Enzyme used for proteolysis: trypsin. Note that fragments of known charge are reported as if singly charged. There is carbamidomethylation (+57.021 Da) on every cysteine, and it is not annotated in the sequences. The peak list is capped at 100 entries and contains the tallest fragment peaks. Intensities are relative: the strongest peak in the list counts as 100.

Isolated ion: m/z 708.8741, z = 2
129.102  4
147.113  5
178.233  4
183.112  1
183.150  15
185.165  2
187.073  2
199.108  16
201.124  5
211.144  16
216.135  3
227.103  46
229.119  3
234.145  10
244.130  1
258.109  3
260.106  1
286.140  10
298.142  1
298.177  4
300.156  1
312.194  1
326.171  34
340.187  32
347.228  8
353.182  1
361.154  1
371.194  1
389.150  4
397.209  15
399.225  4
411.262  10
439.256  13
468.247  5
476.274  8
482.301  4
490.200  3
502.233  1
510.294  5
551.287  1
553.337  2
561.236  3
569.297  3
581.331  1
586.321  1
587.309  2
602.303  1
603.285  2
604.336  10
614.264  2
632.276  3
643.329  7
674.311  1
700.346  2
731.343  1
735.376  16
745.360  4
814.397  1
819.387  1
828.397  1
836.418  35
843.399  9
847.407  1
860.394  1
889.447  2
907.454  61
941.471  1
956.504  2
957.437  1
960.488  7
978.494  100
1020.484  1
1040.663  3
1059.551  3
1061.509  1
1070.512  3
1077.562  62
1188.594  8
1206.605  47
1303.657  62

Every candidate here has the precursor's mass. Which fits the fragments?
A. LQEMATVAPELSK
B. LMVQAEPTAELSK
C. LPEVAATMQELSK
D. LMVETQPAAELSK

C = LPEVAATMQELSK. Matched b and y ions per candidate: 10 for A, 7 for B, 19 for C and 7 for D.

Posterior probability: 99%
Fragment annotation: y1-H2O (129.102), y1 (147.113), internal LS-H2O (183.112), a2 (183.150), internal PE-CO (199.108), internal LS (201.124), b2 (211.144), y2-H2O (216.135), internal PE (227.103), internal EV (229.119), y2 (234.145), internal AAT (244.130), internal QE (258.109), internal MQ (260.106), internal EVA (300.156), a3 (312.194), internal PEV (326.171), b3 (340.187), y3 (347.228), internal QEL-H2O (353.182), internal TMQ (361.154), internal QEL (371.194), internal MQE (389.150), internal PEVA (397.209), a4 (411.262), b4 (439.256), internal PEVAA (468.247), y4 (476.274), a5 (482.301), internal TMQE (490.200), internal MQEL (502.233), b5 (510.294), a6 (553.337), internal PEVAAT (569.297), b6 (581.331), y5-H2O (586.321), y5-NH3 (587.309), y5 (604.336), y12-H2O++ (643.329), y6 (735.376), y7-NH3 (819.387), y7 (836.418), y8-H2O (889.447), y8 (907.454), b9 (941.471), y9-H2O (960.488), y9 (978.494), y10-H2O (1059.551), b10 (1070.512), y10 (1077.562), y11-H2O (1188.594), y11 (1206.605), y12 (1303.657)